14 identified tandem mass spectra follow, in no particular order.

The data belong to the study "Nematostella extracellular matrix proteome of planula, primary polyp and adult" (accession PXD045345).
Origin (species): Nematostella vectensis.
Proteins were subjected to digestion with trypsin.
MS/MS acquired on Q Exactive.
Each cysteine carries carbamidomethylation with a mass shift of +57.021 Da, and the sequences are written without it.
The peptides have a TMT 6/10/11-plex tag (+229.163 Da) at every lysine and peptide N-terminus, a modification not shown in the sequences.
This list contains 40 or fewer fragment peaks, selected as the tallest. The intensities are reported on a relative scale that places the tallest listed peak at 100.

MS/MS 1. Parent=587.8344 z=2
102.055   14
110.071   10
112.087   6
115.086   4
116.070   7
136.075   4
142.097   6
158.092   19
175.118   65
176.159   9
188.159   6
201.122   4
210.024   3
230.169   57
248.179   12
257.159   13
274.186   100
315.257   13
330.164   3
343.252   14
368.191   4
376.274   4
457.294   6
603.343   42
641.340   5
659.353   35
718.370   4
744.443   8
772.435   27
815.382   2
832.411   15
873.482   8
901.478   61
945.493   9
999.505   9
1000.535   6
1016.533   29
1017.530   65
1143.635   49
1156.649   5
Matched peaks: 175.118 y1 +R | 274.186 y2 +V | 603.343 y5 +SIE | 718.370 y6 +D | 832.411 y7 +N | 343.252 b1 +I | 457.294 b2 +N | 659.353 b4 +DS | 772.435 b5 +I | 901.478 b6 +E | 158.092 y1-NH3 | 257.159 y2-NH3 | 815.382 y7-NH3 | 641.340 b4-H2O | 315.257 a1 | 744.443 a5 | 873.482 a6 | 201.122 int SI | 330.164 int SIE | 102.055 Imm-E | 112.087 Imm-R-NH3 | 230.169 whole tag
Best match: INDSIEVR
Estimated confidence: confident
Formula: C47[13C]4H88N13[15N]O17

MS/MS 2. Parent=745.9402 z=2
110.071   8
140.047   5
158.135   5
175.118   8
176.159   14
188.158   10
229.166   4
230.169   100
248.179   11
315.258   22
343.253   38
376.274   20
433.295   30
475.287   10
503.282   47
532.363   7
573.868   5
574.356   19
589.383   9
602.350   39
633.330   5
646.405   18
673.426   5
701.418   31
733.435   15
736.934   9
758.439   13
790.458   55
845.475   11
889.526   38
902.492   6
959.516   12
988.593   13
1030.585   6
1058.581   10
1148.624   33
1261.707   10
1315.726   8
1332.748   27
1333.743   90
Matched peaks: 376.274 y1 +K | 433.295 y2 +G | 532.363 y3 +V | 589.383 y4 +G | 646.405 y5 +G | 733.435 y6 +S | 790.458 y7 +G | 889.526 y8 +V | 988.593 y9 +V | 1148.624 y10 +C | 343.253 b1 +L | 503.282 b2 +C | 602.350 b3 +V | 701.418 b4 +V | 758.439 b5 +G | 845.475 b6 +S | 902.492 b7 +G | 959.516 b8 +G | 1058.581 b9 +V | 315.258 a1 | 475.287 a2 | 574.356 a3 | 673.426 a4 | 1030.585 a9 | 736.934 p-H2O²⁺ | 230.169 whole tag
Best match: LCVVGSGGVGK
Estimated confidence: confident
Formula: C59[13C]8H117N15[15N]2O18S

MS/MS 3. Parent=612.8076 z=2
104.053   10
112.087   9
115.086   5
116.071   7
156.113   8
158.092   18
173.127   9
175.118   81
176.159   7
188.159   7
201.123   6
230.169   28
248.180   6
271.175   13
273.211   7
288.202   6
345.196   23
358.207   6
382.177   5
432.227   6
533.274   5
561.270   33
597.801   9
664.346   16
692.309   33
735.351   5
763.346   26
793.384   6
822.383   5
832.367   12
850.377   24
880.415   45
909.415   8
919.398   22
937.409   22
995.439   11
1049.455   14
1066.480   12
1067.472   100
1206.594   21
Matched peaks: 175.118 y1 +R | 288.202 y2 +L | 664.346 y6 | 793.384 y7 +E | 880.415 y8 +S | 345.196 b1 +D | 432.227 b2 +S | 561.270 b3 +E | 692.309 b4 +M | 763.346 b5 +A | 850.377 b6 +S | 937.409 b7 +S | 158.092 y1-NH3 | 271.175 y2-NH3 | 358.207 y3-NH3 | 832.367 b6-H2O | 919.398 b7-H2O | 533.274 a3 | 735.351 a5 | 822.383 a6 | 909.415 a7 | 173.127 int SL-CO | 201.123 int SL | 104.053 Imm-M | 112.087 Imm-R-NH3 | 230.169 whole tag
Best match: DSEMASSLR
Estimated confidence: confident
Formula: C46[13C]4H86N13[15N]O19S

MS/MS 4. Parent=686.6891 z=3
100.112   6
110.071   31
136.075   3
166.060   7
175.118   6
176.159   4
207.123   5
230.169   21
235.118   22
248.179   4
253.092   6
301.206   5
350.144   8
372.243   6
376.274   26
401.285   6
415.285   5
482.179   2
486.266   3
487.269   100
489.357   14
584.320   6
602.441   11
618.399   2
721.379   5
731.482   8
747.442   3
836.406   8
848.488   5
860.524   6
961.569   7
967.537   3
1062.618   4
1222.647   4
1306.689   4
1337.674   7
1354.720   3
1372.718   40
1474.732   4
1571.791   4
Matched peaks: 376.274 y1 +K | 489.357 y2 +L | 602.441 y3 +L | 731.482 y4 +E | 860.524 y5 +E | 961.569 y6 +T | 1062.618 y7 +T | 1222.647 y8 +C | 1337.674 y9 +D | 1474.732 y10 +H | 1571.791 y11 +P | 301.206 b1 +A | 372.243 b2 +A | 487.269 b3 +D | 584.320 b4 +P | 721.379 b5 +H | 836.406 b6 +D | 207.123 int PH-CO | 235.118 int PH | 253.092 int HD | 350.144 int DPH | 110.071 Imm-H | 230.169 whole tag
Best match: AADPHDCTTEELLK
Estimated confidence: confident
Formula: C82[13C]8H146N20[15N]2O30S

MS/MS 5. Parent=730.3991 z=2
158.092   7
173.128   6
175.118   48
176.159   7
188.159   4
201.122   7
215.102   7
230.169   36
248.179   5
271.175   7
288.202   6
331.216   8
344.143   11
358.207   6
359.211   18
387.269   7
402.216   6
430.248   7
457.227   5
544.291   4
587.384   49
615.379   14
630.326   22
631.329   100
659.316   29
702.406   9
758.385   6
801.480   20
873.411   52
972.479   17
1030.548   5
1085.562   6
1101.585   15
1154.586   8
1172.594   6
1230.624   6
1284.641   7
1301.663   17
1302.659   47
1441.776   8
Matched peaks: 175.118 y1 +R | 288.202 y2 +I | 587.384 y5 +VLS | 702.406 y6 +D | 801.480 y7 +V | 1030.548 y9 +ND | 1101.585 y10 +A | 359.211 b1 +E | 430.248 b2 +A | 544.291 b3 +N | 659.316 b4 +D | 758.385 b5 +V | 873.411 b6 +D | 972.479 b7 +V | 1085.562 b8 +L | 1172.594 b9 +S | 158.092 y1-NH3 | 271.175 y2-NH3 | 358.207 y3-NH3 | 1154.586 b9-H2O | 331.216 a1 | 173.128 int LS-CO | 201.122 int LS | 215.102 int DV | 230.169 whole tag
Best match: EANDVDVLSIR
Estimated confidence: confident
Formula: C59[13C]4H107N16[15N]O22

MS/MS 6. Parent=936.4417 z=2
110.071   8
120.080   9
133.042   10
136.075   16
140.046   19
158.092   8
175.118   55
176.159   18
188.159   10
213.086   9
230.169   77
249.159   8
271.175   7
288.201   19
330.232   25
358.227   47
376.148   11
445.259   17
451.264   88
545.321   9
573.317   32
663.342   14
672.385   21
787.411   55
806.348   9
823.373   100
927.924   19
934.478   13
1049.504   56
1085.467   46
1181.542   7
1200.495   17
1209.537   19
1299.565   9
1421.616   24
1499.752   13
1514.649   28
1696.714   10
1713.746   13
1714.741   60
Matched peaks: 175.118 y1 +R | 288.201 y2 +I | 451.264 y3 +Y | 663.342 y5 +PD | 823.373 y6 +C | 1085.467 y8 +FD | 1200.495 y9 +D | 1299.565 y10 +V | 1514.649 y12 +SQ | 358.227 b1 +Q | 445.259 b2 +S | 573.317 b3 +Q | 672.385 b4 +V | 787.411 b5 +D | 934.478 b6 +F | 1049.504 b7 +D | 1209.537 b8 +C | 1421.616 b10 +PD | 158.092 y1-NH3 | 271.175 y2-NH3 | 806.348 y6-NH3 | 330.232 a1 | 545.321 a3 | 1181.542 a8 | 927.924 p-NH3²⁺ | 213.086 int PD | 376.148 int PDY | 120.080 Imm-F | 133.042 Imm-C(cam) | 136.075 Imm-Y | 230.169 whole tag
Best match: QSQVDFDCPDYIR
Estimated confidence: confident
Formula: C78[13C]4H123N20[15N]O27S

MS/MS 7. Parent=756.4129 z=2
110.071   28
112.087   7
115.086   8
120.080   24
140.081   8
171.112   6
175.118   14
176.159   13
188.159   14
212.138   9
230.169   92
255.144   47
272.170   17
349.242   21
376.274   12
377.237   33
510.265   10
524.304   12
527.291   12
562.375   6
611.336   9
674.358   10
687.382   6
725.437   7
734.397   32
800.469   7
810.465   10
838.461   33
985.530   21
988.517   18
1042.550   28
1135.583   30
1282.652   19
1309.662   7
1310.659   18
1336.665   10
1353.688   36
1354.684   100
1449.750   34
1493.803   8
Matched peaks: 175.118 y1 +R | 272.170 y2 +P | 527.291 y5 +GPT | 674.358 y6 +F | 988.517 y9 +SNL | 1135.583 y10 +F | 377.237 b1 +F | 524.304 b2 +F | 611.336 b3 +S | 838.461 b5 +NL | 985.530 b6 +F | 1042.550 b7 +G | 255.144 y2-NH3 | 510.265 y5-NH3 | 349.242 a1 | 810.465 a5 | 112.087 Imm-R-NH3 | 120.080 Imm-F | 230.169 whole tag
Best match: FFSNLFGPTPR
Estimated confidence: confident
Formula: C70[13C]4H107N16[15N]O17

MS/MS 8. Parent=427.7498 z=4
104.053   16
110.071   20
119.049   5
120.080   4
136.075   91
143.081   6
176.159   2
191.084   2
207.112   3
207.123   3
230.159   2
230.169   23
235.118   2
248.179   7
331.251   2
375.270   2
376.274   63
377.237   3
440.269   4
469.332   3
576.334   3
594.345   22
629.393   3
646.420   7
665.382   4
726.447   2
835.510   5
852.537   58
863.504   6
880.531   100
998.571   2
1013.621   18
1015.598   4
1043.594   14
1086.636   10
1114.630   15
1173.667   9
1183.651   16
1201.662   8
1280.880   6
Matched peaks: 376.274 y1 +K | 594.345 y3 +SM | 665.382 y4 +A | 377.237 b1 +F | 646.420 b3 +LR | 880.531 b5 +PH | 1043.594 b6 +Y | 1114.630 b7 +A | 1201.662 b8 +S | 576.334 y3-H2O | 629.393 b3-NH3 | 726.447 b4-NH3 | 863.504 b5-NH3 | 1183.651 b8-H2O | 852.537 a5 | 1015.598 a6 | 1086.636 a7 | 1173.667 a8 | 207.123 int PH-CO | 235.118 int PH | 104.053 Imm-M | 110.071 Imm-H | 120.080 Imm-F | 136.075 Imm-Y | 230.169 whole tag
Best match: FLRPHYASMK
Estimated confidence: confident
Formula: C74[13C]8H128N18[15N]2O17S

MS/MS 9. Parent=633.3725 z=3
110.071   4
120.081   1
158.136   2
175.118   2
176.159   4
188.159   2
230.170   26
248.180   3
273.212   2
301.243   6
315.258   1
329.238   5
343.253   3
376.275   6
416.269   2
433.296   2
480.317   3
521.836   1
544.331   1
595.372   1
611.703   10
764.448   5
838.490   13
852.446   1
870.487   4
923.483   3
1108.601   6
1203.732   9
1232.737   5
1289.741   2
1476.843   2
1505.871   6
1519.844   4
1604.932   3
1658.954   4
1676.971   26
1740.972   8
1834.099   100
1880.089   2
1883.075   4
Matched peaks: 376.275 y1 +K | 480.317 y4²⁺ +KPE | 329.238 b1 +V | 416.269 b2 +S | 544.331 b3 +Q | 1505.871 y9-CH4SO | 1232.737 b7-CH4SO | 301.243 a1 | 120.081 Imm-F | 230.170 whole tag
Best match: VSQTFM(+15.99)KPEK
Estimated confidence: probable
Formula: C77[13C]12H147N16[15N]3O23S

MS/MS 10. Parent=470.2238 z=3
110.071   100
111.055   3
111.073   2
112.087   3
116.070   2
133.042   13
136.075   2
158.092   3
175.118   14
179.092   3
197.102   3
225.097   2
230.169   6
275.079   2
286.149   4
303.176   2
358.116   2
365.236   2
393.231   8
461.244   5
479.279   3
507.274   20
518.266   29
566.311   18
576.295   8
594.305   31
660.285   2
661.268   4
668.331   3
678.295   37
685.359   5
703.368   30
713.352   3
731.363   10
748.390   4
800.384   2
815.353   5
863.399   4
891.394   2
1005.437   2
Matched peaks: 175.118 y1 +R | 303.176 y2 +Q | 461.244 y4 +GT | 518.266 y5 +G | 678.295 y6 +C | 815.353 y7 +H | 393.231 b1 +Y | 507.274 b2 +N | 594.305 b3 +S | 731.363 b4 +H | 891.394 b5 +C | 1005.437 b7 +GG | 158.092 y1-NH3 | 286.149 y2-NH3 | 660.285 y6-H2O | 661.268 y6-NH3 | 576.295 b3-H2O | 713.352 b4-H2O | 365.236 a1 | 479.279 a2 | 566.311 a3 | 703.368 a4 | 863.399 a5 | 197.102 int SH-CO | 225.097 int SH | 275.079 int CGG | 110.071 Imm-H | 112.087 Imm-R-NH3 | 133.042 Imm-C(cam) | 136.075 Imm-Y | 230.169 whole tag | 111.073 Imm-H isotope
Best match: YNSHCGGTQR
Estimated confidence: confident
Formula: C54[13C]4H90N19[15N]O19S

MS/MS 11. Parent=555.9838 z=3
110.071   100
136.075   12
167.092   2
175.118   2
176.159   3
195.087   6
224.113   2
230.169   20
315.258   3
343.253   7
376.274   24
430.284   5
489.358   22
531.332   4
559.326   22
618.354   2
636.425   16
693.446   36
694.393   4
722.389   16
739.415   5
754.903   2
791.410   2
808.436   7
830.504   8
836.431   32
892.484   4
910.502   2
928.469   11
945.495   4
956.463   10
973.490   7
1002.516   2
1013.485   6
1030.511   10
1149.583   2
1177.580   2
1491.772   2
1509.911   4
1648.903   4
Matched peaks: 376.274 y1 +K | 489.358 y2 +L | 636.425 y3 +F | 693.446 y4 +G | 830.504 y5 +H | 343.253 b1 +L | 430.284 b2 +S | 559.326 b3 +E | 722.389 b4 +Y | 836.431 b5 +N | 973.490 b6 +H | 1030.511 b7 +G | 1177.580 b8 +F | 956.463 b6-NH3 | 1013.485 b7-NH3 | 315.258 a1 | 531.332 a3 | 694.393 a4 | 808.436 a5 | 945.495 a6 | 1002.516 a7 | 1149.583 a8 | 167.092 int HG-CO | 195.087 int HG | 110.071 Imm-H | 136.075 Imm-Y | 230.169 whole tag
Best match: LSEYNHGFLK
Estimated confidence: confident
Formula: C72[13C]8H122N16[15N]2O20

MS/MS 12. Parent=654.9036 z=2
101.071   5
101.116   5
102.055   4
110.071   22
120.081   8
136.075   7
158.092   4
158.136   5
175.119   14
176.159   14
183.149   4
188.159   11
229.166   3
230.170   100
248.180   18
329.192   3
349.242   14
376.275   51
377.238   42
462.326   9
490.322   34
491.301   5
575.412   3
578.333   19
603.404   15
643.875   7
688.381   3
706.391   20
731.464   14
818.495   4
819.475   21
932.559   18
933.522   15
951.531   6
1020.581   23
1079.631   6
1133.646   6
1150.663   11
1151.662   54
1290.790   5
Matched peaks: 376.275 y1 +K | 491.301 y2 +D | 578.333 y3 +S | 706.391 y4 +Q | 819.475 y5 +I | 932.559 y6 +I | 377.238 b1 +F | 490.322 b2 +I | 603.404 b3 +I | 731.464 b4 +Q | 818.495 b5 +S | 933.522 b6 +D | 688.381 y4-H2O | 349.242 a1 | 462.326 a2 | 575.412 a3 | 101.071 Imm-Q | 120.081 Imm-F | 230.170 whole tag
Best match: FIIQSDK
Estimated confidence: confident
Formula: C55[13C]8H103N11[15N]2O16

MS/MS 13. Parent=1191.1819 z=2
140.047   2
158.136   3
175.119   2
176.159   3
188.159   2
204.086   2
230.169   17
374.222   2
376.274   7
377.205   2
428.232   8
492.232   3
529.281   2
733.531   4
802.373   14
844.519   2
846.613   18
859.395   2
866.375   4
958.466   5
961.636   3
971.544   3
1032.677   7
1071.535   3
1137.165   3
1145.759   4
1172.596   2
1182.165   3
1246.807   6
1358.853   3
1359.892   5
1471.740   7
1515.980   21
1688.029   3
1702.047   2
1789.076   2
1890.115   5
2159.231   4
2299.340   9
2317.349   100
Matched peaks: 376.274 y1 +K | 733.531 y2 +K | 846.613 y3 +L | 961.636 y4 +D | 1032.677 y5 +A | 1145.759 y6 +I | 1246.807 y7 +T | 1359.892 y8 +I | 1515.980 y10 +GV | 1688.029 y12 +GD | 844.519 y12²⁺ | 1789.076 y13 +T | 1890.115 y14 +T | 377.205 b1 +M(+15.99) | 492.232 b2 +D | 866.375 b6 | 428.232 b2-CH4SO | 529.281 b3-CH4SO | 802.373 b6-CH4SO | 859.395 b7-CH4SO | 958.466 b8-CH4SO | 1172.596 b10-CH4SO | 1471.740 b13-CH4SO | 1182.165 p-H2O²⁺ | 230.169 whole tag
Best match: M(+15.99)DTTGDGVITIADLKK
Estimated confidence: confident
Formula: C95[13C]12H184N21[15N]3O33S

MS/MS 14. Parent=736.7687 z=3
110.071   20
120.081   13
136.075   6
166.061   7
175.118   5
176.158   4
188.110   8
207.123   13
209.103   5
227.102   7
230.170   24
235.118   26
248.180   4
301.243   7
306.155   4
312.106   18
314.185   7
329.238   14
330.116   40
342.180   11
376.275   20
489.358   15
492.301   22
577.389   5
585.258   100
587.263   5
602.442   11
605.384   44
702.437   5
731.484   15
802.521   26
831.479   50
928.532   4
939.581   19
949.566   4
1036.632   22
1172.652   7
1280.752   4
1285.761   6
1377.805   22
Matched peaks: 376.275 y1 +K | 489.358 y2 +L | 602.442 y3 +L | 731.484 y4 +E | 802.521 y5 +A | 939.581 y6 +H | 1036.632 y7 +P | 1280.752 y9 +PF | 1377.805 y10 +P | 329.238 b1 +V | 492.301 b2 +Y | 605.384 b3 +L | 702.437 b4 +P | 831.479 b5 +E | 928.532 b6 +P | 1172.652 b8 +PF | 301.243 a1 | 577.389 a3 | 207.123 int PH-CO | 209.103 int HA | 227.102 int PE | 235.118 int PH | 306.155 int PHA | 342.180 int PPF | 110.071 Imm-H | 120.081 Imm-F | 136.075 Imm-Y | 230.170 whole tag
Best match: VYLPEPPFPHAELLK
Estimated confidence: confident
Formula: C102[13C]8H168N20[15N]2O25